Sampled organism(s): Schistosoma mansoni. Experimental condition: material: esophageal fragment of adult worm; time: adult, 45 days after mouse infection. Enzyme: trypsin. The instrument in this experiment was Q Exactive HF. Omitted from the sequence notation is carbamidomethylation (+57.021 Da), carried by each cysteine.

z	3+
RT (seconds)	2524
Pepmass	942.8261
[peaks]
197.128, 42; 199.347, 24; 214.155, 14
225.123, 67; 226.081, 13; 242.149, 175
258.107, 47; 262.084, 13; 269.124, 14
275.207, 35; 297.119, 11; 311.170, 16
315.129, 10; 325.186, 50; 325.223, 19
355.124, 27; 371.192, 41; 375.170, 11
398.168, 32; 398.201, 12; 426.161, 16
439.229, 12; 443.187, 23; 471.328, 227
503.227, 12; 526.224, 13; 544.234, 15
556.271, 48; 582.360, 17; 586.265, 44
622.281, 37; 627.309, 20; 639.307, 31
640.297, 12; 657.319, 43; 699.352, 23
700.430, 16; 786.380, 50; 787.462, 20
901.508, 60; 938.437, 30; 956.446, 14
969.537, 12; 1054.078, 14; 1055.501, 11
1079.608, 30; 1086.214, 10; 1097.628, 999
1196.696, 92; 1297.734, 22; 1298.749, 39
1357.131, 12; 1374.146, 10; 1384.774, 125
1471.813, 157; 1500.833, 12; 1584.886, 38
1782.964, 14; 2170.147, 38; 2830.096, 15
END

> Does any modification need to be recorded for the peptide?
Yes. On the peptide: oxidation on M11.

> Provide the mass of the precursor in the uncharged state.
Taking the proton mass 1.00728 off the m/z and then multiplying by 3 gives 2825.456 Da.

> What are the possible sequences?
IQENATPVQNM(ox)LSSTVPVNSTQPVKK 99%

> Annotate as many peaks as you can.
- 197.13: int PV
- 214.16: a2
- 225.12: b2-NH3
- 242.15: b2
- 258.11: int QE
- 262.08: int NM(ox)
- 275.21: y2
- 297.12: int ENA-H2O
- 311.17: int PVN
- 315.13: int ENA
- 325.19: int PVQ
- 325.22: int PVK
- 371.19: b3
- 375.17: int NM(ox)L
- 398.20: int PVNS
- 439.23: int PVQN
- 443.19: int QENA
- 471.33: y4
- 503.23: int QNM(ox)L
- 556.27: b5
- 582.36: y5-NH3
- 586.27: int PVQNM(ox)
- 627.31: int PVNSTQ
- 639.31: b6-H2O
- 640.30: b6-NH3
- 657.32: b6
- 699.35: int PVQNM(ox)L
- 700.43: y6
- 787.46: y7
- 901.51: y8
- 1079.61: y10-H2O
- 1097.63: y10
- 1196.70: y11
- 1297.73: y12
- 1384.77: y13
- 1471.81: y14
- 1584.89: y15
- 2170.15: y20

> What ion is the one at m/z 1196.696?
At m/z 1196.696 the ion is y11, which denotes the last 11 residues (VPVNSTQPVKK), charge 1+.

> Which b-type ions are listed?
b2, b3, b5 and b6.